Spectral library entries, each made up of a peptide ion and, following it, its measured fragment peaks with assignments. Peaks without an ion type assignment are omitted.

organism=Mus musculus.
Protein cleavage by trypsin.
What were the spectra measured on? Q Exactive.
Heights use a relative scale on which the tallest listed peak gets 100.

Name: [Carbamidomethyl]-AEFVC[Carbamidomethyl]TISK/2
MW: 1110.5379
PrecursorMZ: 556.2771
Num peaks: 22
130.087 6 y(1)-17
133.043 6 imm C(cam)
147.113 7 y(1)
216.135 6 y(2)-18
219.149 22 internal FV-28
230.114 100 a(2)
234.145 30 y(2)
247.145 7 internal FV
258.109 61 b(2)
260.106 5 internal VC[Carbamidomethyl]
343.145 6 internal VC[Carbamidomethyl]T-18
347.228 17 y(3)
361.152 5 internal VC[Carbamidomethyl]T
405.177 22 b(3)
407.175 9 internal FVC[Carbamidomethyl]
448.276 21 y(4)
504.247 5 b(4)
508.223 6 internal FVC[Carbamidomethyl]T
608.308 76 y(5)
707.375 53 y(6)
854.445 87 y(7)
983.489 19 y(8)
Confidence in the match: fairly confident